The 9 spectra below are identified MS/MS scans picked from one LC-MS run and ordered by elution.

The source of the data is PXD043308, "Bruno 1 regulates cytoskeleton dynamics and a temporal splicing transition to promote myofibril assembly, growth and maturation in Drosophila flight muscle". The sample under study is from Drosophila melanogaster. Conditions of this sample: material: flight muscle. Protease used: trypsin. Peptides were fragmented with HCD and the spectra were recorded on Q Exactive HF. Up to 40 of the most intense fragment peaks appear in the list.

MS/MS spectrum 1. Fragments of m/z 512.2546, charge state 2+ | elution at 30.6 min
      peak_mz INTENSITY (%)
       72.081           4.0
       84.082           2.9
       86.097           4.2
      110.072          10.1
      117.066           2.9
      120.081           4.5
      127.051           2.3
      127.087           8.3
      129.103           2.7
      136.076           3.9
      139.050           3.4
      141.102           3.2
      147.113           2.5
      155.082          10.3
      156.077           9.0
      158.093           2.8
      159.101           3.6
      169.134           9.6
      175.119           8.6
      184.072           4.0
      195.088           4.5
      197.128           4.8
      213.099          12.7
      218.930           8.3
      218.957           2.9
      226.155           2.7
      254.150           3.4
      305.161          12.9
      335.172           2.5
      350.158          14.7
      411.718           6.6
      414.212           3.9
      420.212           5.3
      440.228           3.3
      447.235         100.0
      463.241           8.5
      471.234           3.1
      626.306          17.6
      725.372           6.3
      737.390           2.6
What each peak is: y5+ = 626.31, y3+ = 350.16, y2+ = 213.10, imm(H) = 110.07, y1+ = 156.08, y4+ = 463.24, y7++ = 411.72, y6+ = 725.37, y2-H2O+ = 195.09, imm(L/I) = 86.10, b3-H2O+ = 184.07, imm(V) = 72.08, imm(Y) = 136.08, int(YIH) = 414.21, int(GPV) = 254.15, y8++ = 440.23, int(YIHG) = 471.23, a2+ = 117.07, b2-H2O+ = 127.05
Top candidate: GSGPVYIHGH
Certainty: 0.99
Modified residues: none
Intensity explained: 38%
Source protein: Nucleoplasmin-like protein (Nlp, Q27415)
Protein positions: 93-102
Measured neutral mass: 1022.495 Da
Cleavage: one end was not made by the enzyme

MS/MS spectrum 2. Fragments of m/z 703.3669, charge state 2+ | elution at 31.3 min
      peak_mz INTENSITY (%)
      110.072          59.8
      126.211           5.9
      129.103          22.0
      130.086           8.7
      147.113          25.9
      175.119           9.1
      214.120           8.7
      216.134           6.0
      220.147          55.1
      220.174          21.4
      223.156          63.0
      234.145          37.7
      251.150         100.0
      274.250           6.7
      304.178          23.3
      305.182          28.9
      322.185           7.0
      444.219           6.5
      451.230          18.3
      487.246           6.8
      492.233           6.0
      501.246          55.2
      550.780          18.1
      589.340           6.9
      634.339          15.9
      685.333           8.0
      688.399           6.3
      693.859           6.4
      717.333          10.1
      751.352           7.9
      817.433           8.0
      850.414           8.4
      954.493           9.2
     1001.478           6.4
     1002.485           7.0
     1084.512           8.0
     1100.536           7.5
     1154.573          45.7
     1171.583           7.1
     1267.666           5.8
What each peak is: b2+ = 251.15, a2+ = 223.16, imm(H) = 110.07, b9++ = 501.25, y11+ = 1154.57, y2+ = 234.15, y3+ = 305.18, y1+ = 147.11, b3-H2O+ = 304.18, y1-H2O+ = 129.10, b4+ = 451.23, b10++ = 550.78, y12++ = 634.34, b6+ = 717.33, y9+ = 954.49, int(NV) = 214.12, y1-NH3+ = 130.09, y8+ = 817.43, b10+ = 1100.54, b11+ = 1171.58, b3+ = 322.19, b9+ isotope = 1002.49, y6+ = 589.34, b8++ = 444.22, parent-H2O++ = 693.86, b9+ = 1001.48, y7+ = 688.40, y2-H2O+ = 216.13, b9-H2O++ = 492.23, y12+ = 1267.67
Top candidate: HLAEHEVANVASK at M+1
Certainty: 0.99
Modified residues: none
Intensity explained: 82%
Source protein: Putative fatty acyl-CoA reductase CG8306 (CG8306, Q960W6)
Protein positions: 212-224
Measured neutral mass: 1404.719 Da (M+1 peak)

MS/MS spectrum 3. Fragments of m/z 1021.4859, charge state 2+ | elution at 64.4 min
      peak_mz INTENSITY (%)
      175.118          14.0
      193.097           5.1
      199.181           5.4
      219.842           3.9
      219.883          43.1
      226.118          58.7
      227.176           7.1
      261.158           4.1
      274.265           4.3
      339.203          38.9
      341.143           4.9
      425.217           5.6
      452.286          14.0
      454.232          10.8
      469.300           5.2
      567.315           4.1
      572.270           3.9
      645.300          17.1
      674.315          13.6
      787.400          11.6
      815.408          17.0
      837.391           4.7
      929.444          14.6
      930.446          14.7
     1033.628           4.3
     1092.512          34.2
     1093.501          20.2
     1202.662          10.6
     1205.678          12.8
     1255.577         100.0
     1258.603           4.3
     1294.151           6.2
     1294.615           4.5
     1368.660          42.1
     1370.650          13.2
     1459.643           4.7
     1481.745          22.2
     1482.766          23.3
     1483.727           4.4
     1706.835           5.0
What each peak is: y10+ = 1255.58, int(PQ) = 226.12, y11+ = 1368.66, int(PQL) = 339.20, y9+ = 1092.51, y12+ = 1481.75, y5+ = 645.30, y7+ = 815.41, y8+ isotope = 930.45, y8+ = 929.44, y1+ = 175.12, int(PQLI) = 452.29, b6+ = 674.32, b7+ = 787.40, int(DPQL) = 454.23, int(LI) = 227.18, y3+ = 425.22, int(LI-CO) = 199.18, a2+ = 193.10, int(DPQ) = 341.14
Top candidate: GYDPQLIYYNGIGYSYR
Certainty: 0.99
Modified residues: none
Intensity explained: 71%
Measured neutral mass: 2040.957 Da
Cleavage: one end was not made by the enzyme

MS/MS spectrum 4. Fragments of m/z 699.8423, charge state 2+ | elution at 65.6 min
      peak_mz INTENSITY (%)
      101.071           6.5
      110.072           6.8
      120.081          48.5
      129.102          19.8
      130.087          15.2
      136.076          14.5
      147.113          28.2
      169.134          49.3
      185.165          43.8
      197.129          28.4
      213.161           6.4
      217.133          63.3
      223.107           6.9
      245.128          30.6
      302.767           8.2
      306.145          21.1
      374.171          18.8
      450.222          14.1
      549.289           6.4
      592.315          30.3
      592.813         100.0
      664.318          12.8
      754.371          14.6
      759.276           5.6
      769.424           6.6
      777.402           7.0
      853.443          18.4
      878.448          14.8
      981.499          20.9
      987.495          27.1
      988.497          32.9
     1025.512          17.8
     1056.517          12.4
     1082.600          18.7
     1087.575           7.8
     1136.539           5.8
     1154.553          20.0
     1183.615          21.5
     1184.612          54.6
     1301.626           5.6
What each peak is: a2+ = 217.13, imm(F) = 120.08, b2+ = 245.13, y1+ = 147.11, y10+ = 1154.55, y1-H2O+ = 129.10, b3+ = 374.17, y9+ = 1025.51, y1-NH3+ = 130.09, y8+ = 878.45, y4+ = 450.22, y6+ = 664.32, y7+ = 777.40, y5+ = 549.29, y10-H2O+ = 1136.54, y11+ = 1301.63
Top candidate: PFEFTLDVTSDK
Certainty: 0.99
Modified residues: none
Intensity explained: 37%
Source protein: Larval serum protein 2 (Lsp2, Q24388)
Protein positions: 506-517
Measured neutral mass: 1397.670 Da

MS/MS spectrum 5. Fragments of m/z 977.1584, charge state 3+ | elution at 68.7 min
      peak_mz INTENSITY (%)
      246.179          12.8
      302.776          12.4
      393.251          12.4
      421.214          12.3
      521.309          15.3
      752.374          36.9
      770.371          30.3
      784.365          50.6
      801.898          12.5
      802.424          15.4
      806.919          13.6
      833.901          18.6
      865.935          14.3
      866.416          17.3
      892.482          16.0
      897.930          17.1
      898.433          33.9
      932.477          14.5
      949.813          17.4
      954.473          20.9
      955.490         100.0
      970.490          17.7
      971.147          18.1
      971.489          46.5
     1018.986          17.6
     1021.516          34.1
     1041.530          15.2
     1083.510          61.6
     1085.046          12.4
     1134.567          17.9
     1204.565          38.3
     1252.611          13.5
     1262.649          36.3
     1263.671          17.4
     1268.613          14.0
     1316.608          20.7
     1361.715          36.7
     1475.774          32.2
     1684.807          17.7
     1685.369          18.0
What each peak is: parent-CH4SO+++ = 955.49, b18++ = 1083.51, b13++ = 784.37, y16-NH3++ = 971.49, b20++ = 1204.57, b6-H2O+ = 752.37, y11+ = 1361.72, y10+ = 1262.65, y8+ = 1021.52, b15++ isotope = 898.43, y12+ = 1475.77, b6+ = 770.37, b16++ = 954.47, b11+ = 1316.61, b14++ = 833.90, parent-NH3+++ = 971.15, b8+ = 970.49, b17++ = 1018.99, b15++ = 897.93, y7+ = 892.48, y4+ = 521.31, b9+ = 1041.53, b21++ = 1268.61, y13++ = 806.92, y2+ = 246.18, y3+ = 393.25
Top candidate: DREQLQSLAM(ox)QHNVQIEEIEQFVK at M+1
Certainty: 0.99
Modified residues: oxidation on M10
Intensity explained: 78%
Source protein: Tiggrin (Tig, Q9VMD9)
Protein positions: 957-980
Measured neutral mass: 2928.453 Da (M+1 peak)

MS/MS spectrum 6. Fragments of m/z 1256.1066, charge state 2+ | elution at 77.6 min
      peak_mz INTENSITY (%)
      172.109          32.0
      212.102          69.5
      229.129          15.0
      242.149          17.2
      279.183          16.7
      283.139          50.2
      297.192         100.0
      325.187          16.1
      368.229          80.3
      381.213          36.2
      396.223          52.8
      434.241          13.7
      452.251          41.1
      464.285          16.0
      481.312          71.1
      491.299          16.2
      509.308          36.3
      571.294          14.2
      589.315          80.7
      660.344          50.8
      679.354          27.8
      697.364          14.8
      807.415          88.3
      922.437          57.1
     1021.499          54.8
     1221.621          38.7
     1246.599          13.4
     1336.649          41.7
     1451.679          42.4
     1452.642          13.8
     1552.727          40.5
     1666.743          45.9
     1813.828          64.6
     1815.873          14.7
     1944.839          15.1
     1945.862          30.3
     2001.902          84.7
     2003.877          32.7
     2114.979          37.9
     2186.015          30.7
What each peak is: a4+ = 297.19, y7+ = 807.42, y18+ = 2001.90, y5+ = 589.32, a5+ = 368.23, a6+ = 481.31, b3+ = 212.10, y16+ = 1813.83, y8+ = 922.44, y9+ = 1021.50, b5+ = 396.22, y6+ = 660.34, y15+ = 1666.74, y13+ = 1451.68, y12+ = 1336.65, y4+ = 452.25, y14+ = 1552.73, y11+ = 1221.62, y19+ = 2114.98, b6+ = 509.31, y3+ = 381.21, y20+ = 2186.02, b8-H2O+ = 679.35, int(GIA) = 242.15, b6-H2O+ = 491.30, b4+ = 325.19, b8+ = 697.36, y5-H2O+ = 571.29, y4-H2O+ = 434.24, parent-H2O++ = 1246.60
Top candidate: GPGIALGMFNTDDSIVDFAHASFK at M+1
Certainty: 0.99
Modified residues: none
Intensity explained: 85%
Measured neutral mass: 2510.199 Da (M+1 peak)

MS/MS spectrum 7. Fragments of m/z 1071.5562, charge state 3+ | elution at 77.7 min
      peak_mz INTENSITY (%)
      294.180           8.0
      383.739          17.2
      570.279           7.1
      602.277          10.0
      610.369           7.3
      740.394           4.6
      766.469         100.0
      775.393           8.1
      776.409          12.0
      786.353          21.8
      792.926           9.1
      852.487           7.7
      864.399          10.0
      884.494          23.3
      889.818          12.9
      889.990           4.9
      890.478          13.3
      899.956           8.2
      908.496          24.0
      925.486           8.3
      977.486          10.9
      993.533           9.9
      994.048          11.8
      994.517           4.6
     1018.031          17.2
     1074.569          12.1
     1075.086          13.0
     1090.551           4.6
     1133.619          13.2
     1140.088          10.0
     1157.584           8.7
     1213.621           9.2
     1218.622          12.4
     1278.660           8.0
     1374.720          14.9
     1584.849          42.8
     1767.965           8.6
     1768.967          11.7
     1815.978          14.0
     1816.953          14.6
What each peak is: y6+ = 766.47, y6++ = 383.74, y19++ = 1018.03, y20++ = 1074.57, y13++ = 776.41, y21++ = 1140.09, y22++ = 1213.62, y17++ = 925.49, y16++ = 889.99
Top candidate: LTAEELEFMLGQAGAVPTEITEDPRPQIR at M+1
Certainty: 0.90
Modified residues: none
Intensity explained: 33%
Source protein: Phosducin-like protein 2 (PhLP2, Q8MR62)
Protein positions: 197-225
Measured neutral mass: 3211.647 Da (M+1 peak)

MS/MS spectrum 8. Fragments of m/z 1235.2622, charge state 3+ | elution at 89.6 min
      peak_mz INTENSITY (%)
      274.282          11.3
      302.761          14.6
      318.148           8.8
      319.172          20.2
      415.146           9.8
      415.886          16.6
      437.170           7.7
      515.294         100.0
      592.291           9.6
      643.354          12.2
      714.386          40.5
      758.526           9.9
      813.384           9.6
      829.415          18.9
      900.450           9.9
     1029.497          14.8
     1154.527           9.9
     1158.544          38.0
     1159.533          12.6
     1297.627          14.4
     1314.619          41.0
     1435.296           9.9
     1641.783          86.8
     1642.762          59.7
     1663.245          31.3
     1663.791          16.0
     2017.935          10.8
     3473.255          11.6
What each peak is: y5+ = 515.29, y16+ = 1641.78, y13+ = 1314.62, y7+ = 714.39, y11+ = 1158.54, y3+ = 319.17, y8+ = 829.42, y10+ = 1029.50, y13-NH3+ = 1297.63, y6+ = 643.35, y9+ = 900.45
Top candidate: FTPIYQWLYFDALEC(cam)LPTEGVEEADAQPVGSR at M+2
Certainty: 0.90
Modified residues: carbamidomethylation on C15
Intensity explained: 60%
Source protein: E1 ubiquitin-activating enzyme (Uba1, Q8T0L3)
Protein positions: 555-586
Measured neutral mass: 3702.765 Da (M+2 peak)

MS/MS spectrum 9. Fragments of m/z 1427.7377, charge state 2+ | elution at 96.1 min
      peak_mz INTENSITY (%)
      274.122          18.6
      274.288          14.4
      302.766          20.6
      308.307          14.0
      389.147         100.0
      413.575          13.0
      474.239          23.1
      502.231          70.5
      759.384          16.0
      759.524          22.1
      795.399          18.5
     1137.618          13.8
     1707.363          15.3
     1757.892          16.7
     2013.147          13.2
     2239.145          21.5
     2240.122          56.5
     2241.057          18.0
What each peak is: b3+ = 389.15, b4+ = 502.23, a4+ = 474.24, y19+ = 2239.15, b2+ = 274.12, y6+ = 795.40, y14+ = 1757.89, y9+ = 1137.62
Top candidate: IC(cam)DIIPEAAINETYLQTLLEC(cam)FVK at M+1
Certainty: 0.85
Modified residues: carbamidomethylation on C2 and carbamidomethylation on C21
Intensity explained: 58%
Source protein: Importin subunit beta (Fs(2)Ket, O18388)
Protein positions: 441-464
Measured neutral mass: 2853.461 Da (M+1 peak)